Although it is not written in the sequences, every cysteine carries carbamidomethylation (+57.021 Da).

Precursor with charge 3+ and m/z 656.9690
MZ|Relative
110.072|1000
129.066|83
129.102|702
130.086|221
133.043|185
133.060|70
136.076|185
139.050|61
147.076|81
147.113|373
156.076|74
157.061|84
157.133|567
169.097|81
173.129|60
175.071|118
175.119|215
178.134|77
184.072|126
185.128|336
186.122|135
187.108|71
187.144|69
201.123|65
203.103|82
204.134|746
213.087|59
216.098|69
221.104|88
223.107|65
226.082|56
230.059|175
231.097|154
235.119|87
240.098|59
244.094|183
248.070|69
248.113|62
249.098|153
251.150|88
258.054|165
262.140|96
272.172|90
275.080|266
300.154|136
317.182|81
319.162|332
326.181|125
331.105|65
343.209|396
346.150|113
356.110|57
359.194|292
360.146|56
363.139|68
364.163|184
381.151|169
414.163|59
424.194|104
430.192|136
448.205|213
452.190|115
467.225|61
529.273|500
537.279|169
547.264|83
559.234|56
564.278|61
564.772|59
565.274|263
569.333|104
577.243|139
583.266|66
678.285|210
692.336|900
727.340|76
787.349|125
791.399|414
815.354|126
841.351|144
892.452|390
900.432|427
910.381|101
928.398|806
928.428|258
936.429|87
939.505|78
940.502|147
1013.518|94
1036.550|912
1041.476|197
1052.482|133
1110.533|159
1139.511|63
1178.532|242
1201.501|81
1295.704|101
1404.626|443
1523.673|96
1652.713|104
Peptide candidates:
- LADQHPEHLSYTEEDGK - confident, 99%
Elemental formula: C84H125N23O32
Error: -0.5 ppm
Intensity explained: 56%
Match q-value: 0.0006
Order not shown by the fragments: L1-A2, Q4-H5, P6-E7
Fragment annotation:
mz,ion
147.113,y1
204.134,y2
319.162,y3
448.205,y4
577.243,y5
678.285,y6
841.351,y7
928.398,y8
1041.476,y9
1178.532,y10
1404.626,y12
185.128,b2
300.154,b3
565.274,b5
928.428,b8
564.772,b10 2+
129.102,y1-H2O
130.086,y1-NH3
186.122,y2-H2O
187.108,y2-NH3
430.192,y4-H2O
559.234,y5-H2O
910.381,y8-H2O
1523.673,y13-H2O
1652.713,y14-NH3
547.264,b5-H2O
1110.533,b10-H2O
157.133,a2
537.279,a5
900.432,a8
173.129,internal LS-CO
201.123,internal LS
203.103,internal TE-CO
213.087,internal TE-H2O
216.098,internal DQ-CO
231.097,internal TE
235.119,internal HP
244.094,internal DQ
251.150,internal HL
346.150,internal HPE-H2O
364.163,internal HPE
381.151,internal DQH
452.190,internal ADQH
467.225,internal EHLS
564.278,internal PEHLS
727.340,internal PEHLSY
110.072,imm(H)
136.076,imm(Y)

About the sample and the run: The study covers Spodoptera frugiperda and Trichoplusia ni. Conditions of this sample: strain: Sf21; material: cells; extract: tryptic peptides, high pH reversed-phase prefractionated; method: MaxQuant Andromeda peak list, HCD FTMS. The digest was prepared with trypsin. Fragment peaks have been charge-reduced to 1+ wherever their charge could be determined.